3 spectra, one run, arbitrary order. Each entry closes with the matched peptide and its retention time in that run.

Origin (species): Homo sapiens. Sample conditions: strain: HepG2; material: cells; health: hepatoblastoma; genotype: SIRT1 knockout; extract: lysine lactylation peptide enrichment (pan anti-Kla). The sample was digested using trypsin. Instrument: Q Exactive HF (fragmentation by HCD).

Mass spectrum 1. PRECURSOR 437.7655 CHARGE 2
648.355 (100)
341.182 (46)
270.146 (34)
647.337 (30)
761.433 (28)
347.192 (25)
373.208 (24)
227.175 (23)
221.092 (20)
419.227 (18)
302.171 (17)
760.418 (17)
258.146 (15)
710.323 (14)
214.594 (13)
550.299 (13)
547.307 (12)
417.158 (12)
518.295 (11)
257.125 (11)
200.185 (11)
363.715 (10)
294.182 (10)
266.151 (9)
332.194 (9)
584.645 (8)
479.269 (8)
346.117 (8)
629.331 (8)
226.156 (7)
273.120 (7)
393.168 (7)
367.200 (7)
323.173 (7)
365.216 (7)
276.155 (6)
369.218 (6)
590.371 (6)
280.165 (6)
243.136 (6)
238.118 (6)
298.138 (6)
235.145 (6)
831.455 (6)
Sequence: LITK(lac)AEK
Certainty: 0.90
Explained peaks:
276.16,y2 +EK
347.19,y3 +A
547.31,y4 +K(lac)
648.36,y5 +T
761.43,y6 +I
227.18,b2 +LI
258.15,y2-H2O
373.21,internal TK(lac)A
tR = 16.0 min

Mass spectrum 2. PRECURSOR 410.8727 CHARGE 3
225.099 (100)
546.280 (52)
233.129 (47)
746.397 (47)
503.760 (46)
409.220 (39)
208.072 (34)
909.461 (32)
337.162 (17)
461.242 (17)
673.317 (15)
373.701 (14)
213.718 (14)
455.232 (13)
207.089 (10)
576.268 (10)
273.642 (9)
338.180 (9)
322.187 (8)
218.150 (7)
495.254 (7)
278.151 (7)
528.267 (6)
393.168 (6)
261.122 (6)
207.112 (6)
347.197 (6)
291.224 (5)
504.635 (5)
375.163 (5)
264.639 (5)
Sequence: SHPYK(lac)HSFR
Certainty: 0.90
Explained peaks:
322.19,y2 +FR
409.22,y3 +S
546.28,y4 +H
273.64,y4²⁺
746.40,y5 +K(lac)
373.70,y5²⁺
909.46,y6 +Y
455.23,y6²⁺
503.76,y7²⁺ +P
225.10,b2 +SH
528.27,y4-H2O
264.64,y4-H2O²⁺
207.09,b2-H2O
233.13,internal PY-CO
261.12,internal PY
338.18,internal K(lac)H
461.24,internal PYK(lac)
tR = 10.2 min

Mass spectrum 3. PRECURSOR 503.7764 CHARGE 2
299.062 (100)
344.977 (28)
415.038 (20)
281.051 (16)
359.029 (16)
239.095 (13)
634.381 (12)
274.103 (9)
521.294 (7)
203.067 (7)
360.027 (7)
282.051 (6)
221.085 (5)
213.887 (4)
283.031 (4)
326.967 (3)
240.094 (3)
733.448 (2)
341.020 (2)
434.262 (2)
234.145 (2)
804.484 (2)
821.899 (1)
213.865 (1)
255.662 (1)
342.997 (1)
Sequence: SDAVLSK(lac)SK
Certainty: 0.90
Explained peaks:
234.15,y2 +SK
434.26,y3 +K(lac)
521.29,y4 +S
634.38,y5 +L
733.45,y6 +V
804.48,y7 +A
203.07,b2 +SD
274.10,b3 +A
tR = 18.1 min